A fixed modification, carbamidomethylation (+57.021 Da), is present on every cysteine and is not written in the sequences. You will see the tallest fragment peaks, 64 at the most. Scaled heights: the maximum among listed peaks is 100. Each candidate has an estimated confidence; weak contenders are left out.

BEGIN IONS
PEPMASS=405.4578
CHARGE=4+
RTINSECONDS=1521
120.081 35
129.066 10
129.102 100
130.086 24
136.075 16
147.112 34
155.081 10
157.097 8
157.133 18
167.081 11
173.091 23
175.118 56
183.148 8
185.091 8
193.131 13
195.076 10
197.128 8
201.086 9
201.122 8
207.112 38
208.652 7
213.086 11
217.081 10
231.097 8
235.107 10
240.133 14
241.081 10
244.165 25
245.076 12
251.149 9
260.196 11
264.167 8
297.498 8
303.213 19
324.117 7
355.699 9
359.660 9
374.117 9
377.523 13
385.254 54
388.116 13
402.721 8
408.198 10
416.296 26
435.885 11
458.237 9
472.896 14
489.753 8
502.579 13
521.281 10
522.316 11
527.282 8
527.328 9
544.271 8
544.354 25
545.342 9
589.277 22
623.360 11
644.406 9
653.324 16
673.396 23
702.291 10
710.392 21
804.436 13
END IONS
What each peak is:
175.118 → y1 +R
303.213 → y2 +K
416.296 → y3 +I
208.652 → y3++
544.354 → y4 +Q
673.396 → y5 +E
804.436 → y6 +M
402.721 → y6++
589.277 → y9++ +DEE
653.324 → y10++ +K
435.885 → y10+++
502.579 → y12+++ +AE
527.328 → y4-NH3
264.167 → y4-NH3++
458.237 → y7-H2O++
157.133 → a2
374.117 → int DEE
Suggested sequence: LAEKDEEMEQIKR
Probability correct: 50%
Not ruled out: IAEKDEEMEQIKR (50%)
Leucine and isoleucine cannot be told apart here.
Neutral mass: 1617.802 Da
Likely also present: EEM[Oxidation]PSTHPIR (3+, m/z 404.86): y3 385.254, y4 522.316, y5 623.360, y6 710.392

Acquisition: Species sampled: Sparus aurata. Sample details: material: skin mucus; treatment: hypoxia. Proteolytic enzyme: trypsin. Acquired on Q Exactive.